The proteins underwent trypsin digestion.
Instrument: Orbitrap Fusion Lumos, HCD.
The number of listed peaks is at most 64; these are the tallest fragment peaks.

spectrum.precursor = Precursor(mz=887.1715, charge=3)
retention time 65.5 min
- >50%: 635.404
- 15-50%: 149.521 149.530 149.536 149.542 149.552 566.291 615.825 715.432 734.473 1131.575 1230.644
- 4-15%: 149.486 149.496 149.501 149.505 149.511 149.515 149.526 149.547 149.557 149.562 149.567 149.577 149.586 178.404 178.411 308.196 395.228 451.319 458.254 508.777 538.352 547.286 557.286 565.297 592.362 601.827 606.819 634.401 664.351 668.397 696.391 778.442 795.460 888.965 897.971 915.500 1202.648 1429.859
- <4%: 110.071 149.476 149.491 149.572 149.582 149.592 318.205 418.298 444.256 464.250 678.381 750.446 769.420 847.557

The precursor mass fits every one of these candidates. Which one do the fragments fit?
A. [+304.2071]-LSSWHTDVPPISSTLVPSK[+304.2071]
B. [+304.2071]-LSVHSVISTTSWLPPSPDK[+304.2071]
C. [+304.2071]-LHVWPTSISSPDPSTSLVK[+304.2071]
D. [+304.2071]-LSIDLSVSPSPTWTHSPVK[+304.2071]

A

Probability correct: 99%
Assigned peaks: 110.071: imm. H, 308.196: int. PPI, 318.205: y3++, 395.228: int. PPIS, 418.298: b1, 451.319: y1, 458.254: b5++, 508.777: b6++, 538.352: y2, 557.286: b7-H2O++, 566.291: b7++, 592.362: b3, 606.819: b8-H2O++, 615.825: b8++, 635.404: y3, 664.351: b9++, 715.432: y11++, 734.473: y4, 750.446: a4, 769.420: b11++, 778.442: b4, 847.557: y5, 897.971: b14-H2O++, 915.500: b5, 1131.575: b7, 1202.648: a8, 1230.644: b8, 1429.859: y11